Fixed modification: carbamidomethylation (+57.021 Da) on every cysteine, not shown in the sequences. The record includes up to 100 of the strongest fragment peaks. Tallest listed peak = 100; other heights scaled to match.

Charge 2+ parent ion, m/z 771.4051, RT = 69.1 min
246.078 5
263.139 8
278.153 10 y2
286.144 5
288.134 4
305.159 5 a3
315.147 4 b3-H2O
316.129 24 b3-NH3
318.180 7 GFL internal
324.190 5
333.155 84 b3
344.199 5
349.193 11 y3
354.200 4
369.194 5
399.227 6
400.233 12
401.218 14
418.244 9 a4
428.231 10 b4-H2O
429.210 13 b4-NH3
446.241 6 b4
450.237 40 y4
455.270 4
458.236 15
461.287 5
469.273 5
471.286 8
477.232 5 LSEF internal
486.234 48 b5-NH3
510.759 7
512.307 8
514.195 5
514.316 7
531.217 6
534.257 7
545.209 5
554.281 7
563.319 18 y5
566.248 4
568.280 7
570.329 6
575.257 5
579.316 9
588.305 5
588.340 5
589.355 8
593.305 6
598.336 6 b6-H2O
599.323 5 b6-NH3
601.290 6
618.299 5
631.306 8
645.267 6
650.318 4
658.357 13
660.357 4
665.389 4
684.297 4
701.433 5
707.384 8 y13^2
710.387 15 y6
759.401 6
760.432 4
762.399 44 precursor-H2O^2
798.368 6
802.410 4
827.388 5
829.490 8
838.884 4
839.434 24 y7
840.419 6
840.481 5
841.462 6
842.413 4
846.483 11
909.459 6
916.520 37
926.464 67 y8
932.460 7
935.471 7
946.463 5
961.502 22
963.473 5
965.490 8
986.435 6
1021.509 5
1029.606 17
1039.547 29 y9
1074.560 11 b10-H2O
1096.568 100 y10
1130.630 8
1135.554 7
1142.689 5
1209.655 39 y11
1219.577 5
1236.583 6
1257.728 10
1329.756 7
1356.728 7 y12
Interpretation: QGFLGLSEFITAMK [0.99]
Mods: none | Formula: C71H112N16O20S | Calculated monoisotopic mass: 1540.7960 Da | Share of listed intensity explained: 55% | Backbone bonds with an ion: 12 of 13 | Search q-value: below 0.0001 | Precursor neutral mass: 1540.796 Da

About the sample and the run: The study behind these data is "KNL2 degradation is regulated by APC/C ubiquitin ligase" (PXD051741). The origin of the sample is Arabidopsis thaliana. Experimental condition: extract: IgG bead affinity purification, in-gel tryptic digest. The protease used was trypsin. Instrument of acquisition: maXis.